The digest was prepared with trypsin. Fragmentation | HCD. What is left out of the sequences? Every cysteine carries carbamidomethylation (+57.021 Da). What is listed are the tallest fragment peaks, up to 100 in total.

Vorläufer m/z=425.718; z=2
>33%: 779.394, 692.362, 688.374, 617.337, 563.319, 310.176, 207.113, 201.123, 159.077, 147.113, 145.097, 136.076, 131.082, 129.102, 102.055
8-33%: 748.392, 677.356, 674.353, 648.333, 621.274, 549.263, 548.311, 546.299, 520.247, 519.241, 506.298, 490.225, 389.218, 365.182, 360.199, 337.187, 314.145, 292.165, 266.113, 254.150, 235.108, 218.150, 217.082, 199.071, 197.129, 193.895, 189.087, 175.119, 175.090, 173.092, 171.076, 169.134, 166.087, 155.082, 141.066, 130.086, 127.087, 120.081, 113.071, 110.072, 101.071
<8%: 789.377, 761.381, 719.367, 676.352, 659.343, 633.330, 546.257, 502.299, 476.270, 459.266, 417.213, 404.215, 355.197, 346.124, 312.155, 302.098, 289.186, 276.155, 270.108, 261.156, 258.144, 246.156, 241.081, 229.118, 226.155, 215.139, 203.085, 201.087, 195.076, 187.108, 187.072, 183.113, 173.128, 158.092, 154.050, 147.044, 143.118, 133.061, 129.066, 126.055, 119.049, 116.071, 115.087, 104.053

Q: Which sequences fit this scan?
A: ASQ[Deamidated]GPVYK - secure

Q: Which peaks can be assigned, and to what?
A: y1 147.113; y2 310.176; y4 506.298; y5 563.319; y6 692.362; y7 779.394; b2 159.077; y1-H2O 129.102; y1-NH3 130.086; y2-H2O 292.165; y7-H2O 761.381; b2-H2O 141.066; b3-H2O 270.108; a2 131.082; internal GPV 254.150; internal GPVY 417.213; imm(Y) 136.076

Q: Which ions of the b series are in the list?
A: b2.

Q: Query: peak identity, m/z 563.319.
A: The signal at m/z 563.319 is annotated y5: the last 5 residues (GPVYK), charge 1+.

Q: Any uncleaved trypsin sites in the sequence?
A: It has none.

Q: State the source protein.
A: Calcium-regulated heat-stable protein 1 (CARHSP1, Q9Y2V2), residues 57 to 64.